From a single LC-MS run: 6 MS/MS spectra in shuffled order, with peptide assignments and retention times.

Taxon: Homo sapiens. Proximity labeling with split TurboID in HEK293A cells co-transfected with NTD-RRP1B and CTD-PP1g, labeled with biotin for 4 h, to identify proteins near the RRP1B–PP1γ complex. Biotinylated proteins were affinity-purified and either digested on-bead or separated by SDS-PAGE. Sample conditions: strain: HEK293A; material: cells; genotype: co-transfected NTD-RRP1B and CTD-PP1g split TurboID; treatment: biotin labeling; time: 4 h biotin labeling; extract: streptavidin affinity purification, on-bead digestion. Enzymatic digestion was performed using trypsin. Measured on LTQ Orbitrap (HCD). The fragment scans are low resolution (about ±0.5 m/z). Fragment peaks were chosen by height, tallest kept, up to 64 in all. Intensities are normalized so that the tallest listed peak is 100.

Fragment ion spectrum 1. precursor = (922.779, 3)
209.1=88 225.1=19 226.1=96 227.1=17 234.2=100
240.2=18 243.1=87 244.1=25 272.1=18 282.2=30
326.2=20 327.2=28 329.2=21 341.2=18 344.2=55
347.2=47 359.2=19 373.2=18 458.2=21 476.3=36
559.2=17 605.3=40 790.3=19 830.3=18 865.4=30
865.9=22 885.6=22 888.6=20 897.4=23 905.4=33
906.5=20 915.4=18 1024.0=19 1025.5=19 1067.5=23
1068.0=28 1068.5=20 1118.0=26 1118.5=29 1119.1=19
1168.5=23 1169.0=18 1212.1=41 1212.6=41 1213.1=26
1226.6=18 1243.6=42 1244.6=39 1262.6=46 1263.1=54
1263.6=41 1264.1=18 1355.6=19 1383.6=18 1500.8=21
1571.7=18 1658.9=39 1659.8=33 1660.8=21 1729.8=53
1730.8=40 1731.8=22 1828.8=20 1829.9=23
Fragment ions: 234.2 y2 +SK; 347.2 y3 +L; 476.3 y4 +E; 605.3 y5 +E; 1243.6 y11; 1500.8 y13 +EQ; 1571.7 y14 +A; 1658.9 y15 +S; 830.3 y15++; 1729.8 y16 +A; 865.4 y16++; 1828.8 y17 +V; 1067.5 y20++ +SSM; 1118.5 y21++ +T; 1168.5 y22++ +T; 1212.1 y23++ +S; 1263.1 y24++ +T; 243.1 b2 +NK; 344.2 b3 +T; 329.2 y3-H2O; 458.2 y4-H2O; 1226.6 y11-NH3; 225.1 b2-H2O; 226.1 b2-NH3; 326.2 b3-H2O; 327.2 b3-NH3; 790.3 b8-NH3; 915.4 y8-H2O or y17++; 1024.0 y19++ or b20++; 1244.6 y11 isotope; 1659.8 y15 isotope; 1730.8 y16 isotope; 1829.9 y17 isotope
Leading candidate: NKTSTTSSMVASAEQPRGNVDEELSK - very strong, 99%
Recorded at 25.0 min

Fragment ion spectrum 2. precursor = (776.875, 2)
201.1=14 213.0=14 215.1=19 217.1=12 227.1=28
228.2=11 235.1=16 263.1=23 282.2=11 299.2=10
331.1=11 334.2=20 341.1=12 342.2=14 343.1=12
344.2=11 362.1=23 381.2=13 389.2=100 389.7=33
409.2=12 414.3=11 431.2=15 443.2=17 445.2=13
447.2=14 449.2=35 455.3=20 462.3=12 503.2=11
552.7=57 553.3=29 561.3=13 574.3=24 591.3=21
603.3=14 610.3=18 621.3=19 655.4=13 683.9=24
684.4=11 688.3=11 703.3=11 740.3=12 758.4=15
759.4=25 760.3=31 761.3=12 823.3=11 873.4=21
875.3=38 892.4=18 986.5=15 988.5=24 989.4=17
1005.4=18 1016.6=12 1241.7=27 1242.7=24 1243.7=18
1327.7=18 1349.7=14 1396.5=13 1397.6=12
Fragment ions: 331.1 y2 +RR; 462.3 y3 +M; 591.3 y4 +E; 389.2 y6++ +GE; 892.4 y7 +D; 1005.4 y8 +L; 503.2 y8++; 552.7 y9++ +V; 610.3 y10++ +D; 683.9 y11++ +F; 334.2 b3 +SVF; 449.2 b4 +D; 445.2 y3-NH3; 574.3 y4-NH3; 703.3 y5-NH3; 760.3 y6-NH3; 431.2 b4-H2O; 758.4 b7-H2O; 761.3 y6-NH3 isotope
Leading candidate: SVFDVLDGEEMRR - very strong, 99%
Recorded at 40.3 min

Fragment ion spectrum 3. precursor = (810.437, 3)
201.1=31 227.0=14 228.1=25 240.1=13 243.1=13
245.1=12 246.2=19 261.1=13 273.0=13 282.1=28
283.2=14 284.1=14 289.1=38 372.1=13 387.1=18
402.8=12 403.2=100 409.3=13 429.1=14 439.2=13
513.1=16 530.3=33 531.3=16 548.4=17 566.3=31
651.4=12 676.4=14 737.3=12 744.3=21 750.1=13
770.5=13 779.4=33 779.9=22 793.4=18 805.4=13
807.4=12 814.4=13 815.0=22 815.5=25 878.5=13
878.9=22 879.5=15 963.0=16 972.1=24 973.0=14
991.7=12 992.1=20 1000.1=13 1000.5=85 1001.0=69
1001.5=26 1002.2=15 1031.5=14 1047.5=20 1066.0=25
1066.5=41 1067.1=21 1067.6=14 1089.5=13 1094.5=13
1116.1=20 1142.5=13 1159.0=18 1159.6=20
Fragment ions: 246.2 y2 +AR; 530.3 y4 +QR; 1159.6 y10; 779.4 y14++; 814.4 y15++ +A; 878.9 y16++ +Q; 1000.5 y19++ +GGE; 1066.0 y20++ +M; 1159.0 y22++ +SV; 201.1 b2 +IS; 228.1 y2-H2O; 282.1 b3-H2O; 403.2 a4; 531.3 y4 isotope
Leading candidate: ISVMGGEQAANVLATITKDQRAR - very strong, 99%
Recorded at 41.7 min

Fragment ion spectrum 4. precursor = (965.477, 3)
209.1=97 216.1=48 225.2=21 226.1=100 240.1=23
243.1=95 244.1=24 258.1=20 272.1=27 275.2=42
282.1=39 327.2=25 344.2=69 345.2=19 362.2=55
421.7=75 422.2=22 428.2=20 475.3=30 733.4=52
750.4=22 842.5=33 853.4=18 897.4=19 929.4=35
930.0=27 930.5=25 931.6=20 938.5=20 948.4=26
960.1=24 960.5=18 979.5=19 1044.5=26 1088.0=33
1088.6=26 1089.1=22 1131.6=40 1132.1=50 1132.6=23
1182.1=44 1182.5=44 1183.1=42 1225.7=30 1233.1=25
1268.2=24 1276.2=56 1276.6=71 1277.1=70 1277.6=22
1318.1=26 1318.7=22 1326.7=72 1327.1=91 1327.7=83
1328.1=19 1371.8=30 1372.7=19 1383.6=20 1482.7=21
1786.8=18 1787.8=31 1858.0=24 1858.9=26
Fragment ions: 275.2 y2 +KK; 362.2 y3 +S; 475.3 y4 +L; 733.4 y6 +EE; 1371.8 y12; 750.4 y13++ +Q; 1786.8 y16 +SAE; 1858.0 y17 +A; 929.4 y17++; 1088.0 y20++ +SMV; 1131.6 y21++ +S; 1182.1 y22++ +T; 1233.1 y23++ +T; 1276.6 y24++ +S; 1326.7 y25++ +T; 243.1 b2 +NK; 344.2 b3 +T; 216.1 b4++ +S; 938.5 b9; 1482.7 y13-NH3; 225.2 b2-H2O; 226.1 b2-NH3; 327.2 b3-NH3; 1044.5 y19++ or y9-NH3; 1318.1 y25-NH3++ or y25-H2O++; 1372.7 y12 isotope; 1858.9 y17 isotope
Leading candidate: NKTSTTSSMVASAEQPRGNVDEELSKK - very strong, 99%
Recorded at 22.5 min

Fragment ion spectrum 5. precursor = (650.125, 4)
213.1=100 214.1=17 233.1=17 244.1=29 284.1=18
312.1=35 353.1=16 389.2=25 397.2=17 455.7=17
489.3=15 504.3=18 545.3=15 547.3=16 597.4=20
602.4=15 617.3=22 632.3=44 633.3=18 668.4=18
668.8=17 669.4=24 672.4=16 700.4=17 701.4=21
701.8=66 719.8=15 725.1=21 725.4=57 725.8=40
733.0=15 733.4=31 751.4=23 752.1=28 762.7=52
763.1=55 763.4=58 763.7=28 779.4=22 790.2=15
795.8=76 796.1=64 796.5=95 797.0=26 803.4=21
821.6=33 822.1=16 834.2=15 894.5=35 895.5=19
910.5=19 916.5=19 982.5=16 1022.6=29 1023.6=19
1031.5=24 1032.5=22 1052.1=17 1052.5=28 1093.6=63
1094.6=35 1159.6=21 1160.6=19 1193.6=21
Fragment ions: 389.2 y3 +ITR; 504.3 y4 +D; 632.3 y5 +K; 779.4 y6 +F; 894.5 y7 +D; 1022.6 y8 +K; 1093.6 y9 +A; 1052.1 y18++; 701.8 y18+++; 725.4 y19+++ +A; 763.1 y20+++ +L; 1193.6 y21++ +V; 795.8 y21+++; 213.1 b2 +VL; 312.1 b3 +V; 910.5 b17++; 284.1 a3; 547.3 y9++ or b10++; 633.3 y5 isotope; 895.5 y7 isotope; 1023.6 y8 isotope; 1094.6 y9 isotope
Leading candidate: VLVLAPTRELANQVAKDFKDITR - very strong, 99%
Recorded at 45.0 min

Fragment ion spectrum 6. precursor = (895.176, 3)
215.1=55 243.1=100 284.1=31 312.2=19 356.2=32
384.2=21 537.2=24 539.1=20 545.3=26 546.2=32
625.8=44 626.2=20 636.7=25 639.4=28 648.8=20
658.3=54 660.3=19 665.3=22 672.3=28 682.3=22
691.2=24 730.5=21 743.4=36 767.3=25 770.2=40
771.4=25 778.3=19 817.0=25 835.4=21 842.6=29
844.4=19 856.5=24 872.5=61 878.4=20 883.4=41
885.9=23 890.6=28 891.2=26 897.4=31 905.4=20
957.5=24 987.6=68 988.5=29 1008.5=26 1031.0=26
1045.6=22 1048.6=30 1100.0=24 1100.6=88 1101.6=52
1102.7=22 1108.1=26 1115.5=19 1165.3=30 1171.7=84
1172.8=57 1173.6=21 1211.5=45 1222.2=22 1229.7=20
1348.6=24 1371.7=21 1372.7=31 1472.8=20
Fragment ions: 545.3 y4; 658.3 y5 +I; 872.5 y7 +TI; 987.6 y8 +D; 1100.6 y9 +I; 1171.7 y10 +A; 1371.7 y12 +SI; 1472.8 y13 +T; 1108.1 y20++; 243.1 b2 +EL; 356.2 b3 +I; 1211.5 b11; 957.5 b18++; 1008.5 b9-H2O; 215.1 a2; 988.5 y8 isotope; 1101.6 y9 isotope; 1172.8 y10 isotope
Leading candidate: ELIIGDRQTGKTSIAIDTIINQKR - very strong, 99%
Recorded at 36.0 min